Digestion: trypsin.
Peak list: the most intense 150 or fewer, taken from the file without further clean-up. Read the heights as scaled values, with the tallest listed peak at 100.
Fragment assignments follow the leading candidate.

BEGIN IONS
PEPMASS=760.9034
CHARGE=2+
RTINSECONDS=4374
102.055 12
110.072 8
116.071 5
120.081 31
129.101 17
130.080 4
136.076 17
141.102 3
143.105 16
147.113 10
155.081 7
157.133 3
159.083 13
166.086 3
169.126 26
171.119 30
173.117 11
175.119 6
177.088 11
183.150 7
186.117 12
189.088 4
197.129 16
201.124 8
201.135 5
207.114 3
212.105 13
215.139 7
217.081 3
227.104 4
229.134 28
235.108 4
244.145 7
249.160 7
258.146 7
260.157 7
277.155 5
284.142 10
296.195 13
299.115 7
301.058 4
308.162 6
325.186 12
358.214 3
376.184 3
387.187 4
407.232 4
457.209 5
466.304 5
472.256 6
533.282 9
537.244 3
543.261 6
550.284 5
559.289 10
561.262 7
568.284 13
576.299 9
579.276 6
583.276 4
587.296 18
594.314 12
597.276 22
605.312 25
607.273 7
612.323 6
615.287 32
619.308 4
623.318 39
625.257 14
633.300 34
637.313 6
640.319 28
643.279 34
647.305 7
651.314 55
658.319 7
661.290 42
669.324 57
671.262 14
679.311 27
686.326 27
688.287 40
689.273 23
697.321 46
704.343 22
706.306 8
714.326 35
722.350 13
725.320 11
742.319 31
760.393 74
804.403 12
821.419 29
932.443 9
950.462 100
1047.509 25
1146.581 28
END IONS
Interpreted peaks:
102.06,imm(E)
120.08,imm(F)
136.08,imm(Y)
177.09,y2
212.11,b2
258.15,y3-H2O
296.20,internal-PVV
308.16,b3-NH3
325.19,b3
358.21,internal-PLF
466.30,internal-PVVVA
472.26,b4
559.29,b5
704.34,b6-H2O
722.35,b6
804.40,b7-NH3
821.42,b7
932.44,b8-H2O
950.46,b8
1047.51,b9
1146.58,b10
Leading candidate: NPLFSYVEPVVVAS
Estimated confidence: very strong, 99%
Elemental formula: C72H109N15O21
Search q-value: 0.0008
Neutral mass: 1519.792 Da
Order not fixed by the main ion series: N1-P2, A13-S14